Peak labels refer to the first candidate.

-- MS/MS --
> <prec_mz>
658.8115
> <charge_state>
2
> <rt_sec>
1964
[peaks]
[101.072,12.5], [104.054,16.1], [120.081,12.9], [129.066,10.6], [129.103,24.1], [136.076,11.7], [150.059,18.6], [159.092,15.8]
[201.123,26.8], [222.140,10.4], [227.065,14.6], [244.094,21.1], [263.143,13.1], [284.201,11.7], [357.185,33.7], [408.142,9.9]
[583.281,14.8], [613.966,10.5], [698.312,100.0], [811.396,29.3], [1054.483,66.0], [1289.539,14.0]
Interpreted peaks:
mz,ion
150.059,y1 +M
263.143,y2 +L
357.185,b3 +REA
583.281,b5 +PE
698.312,b6 +D
811.396,b7 +I
1054.483,b9 +QD
244.094,internal QD
101.072,immonium Q
104.054,immonium M
Rank 1: REAPEDIQDLM [99%]
PTMs: none
Calculated monoisotopic mass: 1315.6078 Da
Precursor mass error: +0.5 ppm
Backbone bonds with an ion: 6 of 10
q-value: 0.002
Protein match: GTPase IMAP family member 4 (GIMAP4, Q9NUV9)
Taxon: Homo sapiens
Precursor neutral mass: 1315.608 Da

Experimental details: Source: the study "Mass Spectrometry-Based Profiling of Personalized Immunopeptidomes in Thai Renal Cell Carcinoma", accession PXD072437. The specimen is from Homo sapiens. Sample details: material: kidney tumour tissue; clinical group: renal cell carcinoma; extract: HLA class I immunopeptides (W6/32 immunoprecipitation); fraction: 4. No protease digestion was performed before the peptides were measured. Tandem mass spectra were obtained on Q Exactive HF.